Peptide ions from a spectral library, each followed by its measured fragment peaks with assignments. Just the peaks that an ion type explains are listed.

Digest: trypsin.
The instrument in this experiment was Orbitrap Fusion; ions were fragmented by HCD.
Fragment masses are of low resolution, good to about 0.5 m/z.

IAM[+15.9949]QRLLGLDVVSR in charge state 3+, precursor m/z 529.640
• 175.1/67.4 (y1)
• 185.2/15.4 (b2)
• 486.0/66.7 (y13-H2O^3 or y9^2)
• 564.4/100.0 (b10^2 or y10^2)
• 737.5/88.0 (y13^2)
• 824.4/13.3 (b7-H2O)
Reliability: 0.85